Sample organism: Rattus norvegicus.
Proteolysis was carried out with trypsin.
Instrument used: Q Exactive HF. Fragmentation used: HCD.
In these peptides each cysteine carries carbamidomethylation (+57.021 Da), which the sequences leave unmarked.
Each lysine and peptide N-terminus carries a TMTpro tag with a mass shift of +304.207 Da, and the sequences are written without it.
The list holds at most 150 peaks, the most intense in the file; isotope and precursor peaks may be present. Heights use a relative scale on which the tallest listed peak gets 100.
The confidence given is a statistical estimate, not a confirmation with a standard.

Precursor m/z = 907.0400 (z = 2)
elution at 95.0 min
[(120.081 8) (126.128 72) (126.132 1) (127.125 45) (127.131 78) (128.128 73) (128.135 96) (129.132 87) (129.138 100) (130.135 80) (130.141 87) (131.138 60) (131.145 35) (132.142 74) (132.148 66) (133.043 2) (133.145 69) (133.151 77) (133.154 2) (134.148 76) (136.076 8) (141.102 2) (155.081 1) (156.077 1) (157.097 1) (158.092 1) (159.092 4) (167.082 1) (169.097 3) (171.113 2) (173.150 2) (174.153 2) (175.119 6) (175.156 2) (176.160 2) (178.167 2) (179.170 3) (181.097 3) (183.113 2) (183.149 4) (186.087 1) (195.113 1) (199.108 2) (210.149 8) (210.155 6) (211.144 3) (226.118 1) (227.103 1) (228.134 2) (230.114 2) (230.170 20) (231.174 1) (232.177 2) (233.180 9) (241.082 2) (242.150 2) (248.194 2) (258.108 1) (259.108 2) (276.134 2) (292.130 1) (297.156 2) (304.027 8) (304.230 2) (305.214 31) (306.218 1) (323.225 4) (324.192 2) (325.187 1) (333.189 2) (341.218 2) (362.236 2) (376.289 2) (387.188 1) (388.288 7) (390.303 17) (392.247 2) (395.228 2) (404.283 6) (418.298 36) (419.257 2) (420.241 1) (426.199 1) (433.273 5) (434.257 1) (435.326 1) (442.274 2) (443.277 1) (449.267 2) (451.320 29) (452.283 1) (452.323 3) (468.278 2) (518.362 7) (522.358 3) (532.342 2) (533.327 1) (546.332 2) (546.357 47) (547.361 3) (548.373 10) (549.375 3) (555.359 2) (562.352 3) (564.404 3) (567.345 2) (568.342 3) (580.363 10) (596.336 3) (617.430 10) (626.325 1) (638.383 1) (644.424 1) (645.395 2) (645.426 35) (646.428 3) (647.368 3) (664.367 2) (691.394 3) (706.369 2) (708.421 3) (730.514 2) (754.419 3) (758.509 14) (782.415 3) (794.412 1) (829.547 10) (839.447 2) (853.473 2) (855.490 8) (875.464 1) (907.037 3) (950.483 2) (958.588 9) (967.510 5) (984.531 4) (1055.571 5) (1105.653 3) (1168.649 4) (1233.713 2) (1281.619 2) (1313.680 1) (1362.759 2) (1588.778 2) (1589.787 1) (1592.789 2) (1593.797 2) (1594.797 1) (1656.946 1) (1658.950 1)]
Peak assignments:
451.320,y1 +K
580.363,y2 +E
708.421,y3 +Q
855.490,y4 +F
984.531,y5 +E
1055.571,y6 +A
1168.649,y7 +L
418.298,b1 +L
546.357,b2 +Q
645.426,b3 +V
758.509,b4 +L
829.547,b5 +A
958.588,b6 +E
1105.653,b7 +F
1233.713,b8 +Q
1362.759,b9 +E
562.352,y2-H2O
691.394,y3-NH3
967.510,y5-NH3
390.303,a1
518.362,a2
617.430,a3
730.514,a4
907.037,precursor^2+
228.134,int(QV)
230.114,int(QE-CO)
258.108,int(QE)
276.134,int(FQ)
341.218,int(QVL)
120.081,Imm-F
305.214,whole tag
126.128,reporter
126.132,reporter
127.125,reporter
127.131,reporter
128.128,reporter
128.135,reporter
129.132,reporter
129.138,reporter
130.135,reporter
130.141,reporter
131.138,reporter
131.145,reporter
132.142,reporter
132.148,reporter
133.145,reporter
133.151,reporter
133.154,reporter
134.148,reporter
306.218,whole tag isotope
452.323,y1 isotope
547.361,b2 isotope
646.428,b3 isotope
Rank 1: LQVLAEFQEK (confidence 99%)
Mods: only the fixed ones | Monoisotopic mass: 1812.0642 Da | Error: +0.7 ppm | Backbone bonds with an ion: 9 of 9 | Measured neutral mass: 1812.065 Da | Order taken from the database: none